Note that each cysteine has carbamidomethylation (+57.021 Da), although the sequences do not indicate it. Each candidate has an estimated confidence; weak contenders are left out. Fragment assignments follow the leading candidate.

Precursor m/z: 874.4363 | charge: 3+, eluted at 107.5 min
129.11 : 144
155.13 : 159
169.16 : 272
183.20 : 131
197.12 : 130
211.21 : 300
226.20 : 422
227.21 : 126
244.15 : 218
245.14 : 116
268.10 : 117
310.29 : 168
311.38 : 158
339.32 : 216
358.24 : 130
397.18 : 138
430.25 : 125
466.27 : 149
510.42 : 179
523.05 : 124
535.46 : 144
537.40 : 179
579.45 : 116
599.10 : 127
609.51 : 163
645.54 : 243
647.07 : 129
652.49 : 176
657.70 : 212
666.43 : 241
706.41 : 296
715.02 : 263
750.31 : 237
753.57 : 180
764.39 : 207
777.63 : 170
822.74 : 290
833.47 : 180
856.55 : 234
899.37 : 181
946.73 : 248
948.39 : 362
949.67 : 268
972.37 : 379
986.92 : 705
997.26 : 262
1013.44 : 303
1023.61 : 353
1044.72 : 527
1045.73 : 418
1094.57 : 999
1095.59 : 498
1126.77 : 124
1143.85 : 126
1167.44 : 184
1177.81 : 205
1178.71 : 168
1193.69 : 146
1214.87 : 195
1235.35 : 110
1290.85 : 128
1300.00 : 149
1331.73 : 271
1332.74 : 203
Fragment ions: y1-H2O (129.11), b2 (155.13), b3 (268.10), b4 (397.18), y4 (466.27), y5 (537.40), b11²⁺ (609.51), b12²⁺ (666.43), b13²⁺ (715.02), b14²⁺ (764.39), y9 (1023.61), y10 (1094.57), y10 M+1 (1095.59), y21²⁺ (1177.81), y11 (1193.69), y12 (1290.85), b12 (1331.73), b12 M+1 (1332.74)
Matches:
- GPLENLLDHLDNPVAN[Deamidated]NAWAFATK - toss-up, 45%
- GPLENLLDHLDNPVANN[Deamidated]AWAFATK - toss-up, 40%
- something else - long shot, 15%
The site of the modification is ambiguous.
Protein match: Chlorophyll a-b binding protein 3, chloroplastic (LHCB3, Q9S7M0) | Position in protein: 237-260 | Precursor neutral mass: 2620.287 Da

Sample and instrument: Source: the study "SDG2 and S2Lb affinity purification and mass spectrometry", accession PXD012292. Sampled organism(s): Arabidopsis thaliana. Affinity purification-mass spectrometry was used to identify proteins interacting with the Arabidopsis histone H3K4 methyltransferase SDG2 and the COMPASS-like subunit S2Lb. Immunoprecipitates from myc-SDG2 and S2Lb-GFP expressing seedlings were compared with wild-type seedling controls across biological replicates. Sample details: material: seedlings; time: 10 days old. Proteolysis was carried out with trypsin. Note that the instrument was Orbitrap Fusion. Fragment m/z values are accurate only to about 0.5.